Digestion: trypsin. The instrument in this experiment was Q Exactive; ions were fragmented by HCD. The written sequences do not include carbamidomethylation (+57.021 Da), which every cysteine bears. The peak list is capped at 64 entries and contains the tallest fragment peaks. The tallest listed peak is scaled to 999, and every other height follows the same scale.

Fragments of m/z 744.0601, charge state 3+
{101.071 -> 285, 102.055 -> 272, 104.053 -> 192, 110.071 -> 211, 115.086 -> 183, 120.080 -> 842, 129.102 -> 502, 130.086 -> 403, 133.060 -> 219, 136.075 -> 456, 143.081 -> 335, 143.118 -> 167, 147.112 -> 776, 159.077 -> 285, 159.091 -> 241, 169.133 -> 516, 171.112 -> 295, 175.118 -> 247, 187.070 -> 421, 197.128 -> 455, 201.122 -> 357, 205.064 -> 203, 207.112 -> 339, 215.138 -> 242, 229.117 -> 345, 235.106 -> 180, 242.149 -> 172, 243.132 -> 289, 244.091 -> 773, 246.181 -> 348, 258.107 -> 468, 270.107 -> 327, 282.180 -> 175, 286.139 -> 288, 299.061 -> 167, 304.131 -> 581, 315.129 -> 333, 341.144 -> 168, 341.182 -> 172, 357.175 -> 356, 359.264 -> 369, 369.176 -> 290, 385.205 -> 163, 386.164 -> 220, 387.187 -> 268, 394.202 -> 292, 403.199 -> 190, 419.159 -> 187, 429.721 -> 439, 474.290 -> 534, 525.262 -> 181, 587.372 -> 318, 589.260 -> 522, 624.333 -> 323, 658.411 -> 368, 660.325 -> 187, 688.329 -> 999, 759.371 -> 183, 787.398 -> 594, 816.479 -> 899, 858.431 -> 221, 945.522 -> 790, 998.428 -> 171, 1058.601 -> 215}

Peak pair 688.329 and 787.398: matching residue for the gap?
The gap comes to 99.069. The residue that fits is valine (V), residue mass 99.068.

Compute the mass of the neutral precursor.
Multiplying (m/z − 1.00728) by 3 gives a neutral mass of 2229.158 Da.

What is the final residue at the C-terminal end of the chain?
Lysine, symbol K.

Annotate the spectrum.
101.071 is immonium Q; 102.055 is immonium E; 104.053 is immonium M; 129.102 is a2+; 130.086 is y1-NH3+; 147.112 is y1+; 242.149 is internal VAA; 246.181 is y2+; 258.107 is internal AAD; 286.139 is internal VDA; 304.131 is b3+; 315.129 is internal ADQ; 357.175 is internal DQL; 359.264 is y3+; 385.205 is internal VDAV; 386.164 is internal AADQ; 387.187 is internal SAID; 403.199 is b4+; 419.159 is internal GM[Oxidation]VD; 474.290 is y4+; 525.262 is b6-CH4SO+; 587.372 is y5+; 589.260 is b6+; 624.333 is b7-CH4SO+; 658.411 is y6+; 688.329 is b7+; 787.398 is b8+; 816.479 is y8+; 858.431 is b9+; 945.522 is y9+; 1058.601 is y10+

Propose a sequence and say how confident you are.
VGM[Oxidation]VDAVVAADQLEASAIDLVK
How sure: 99%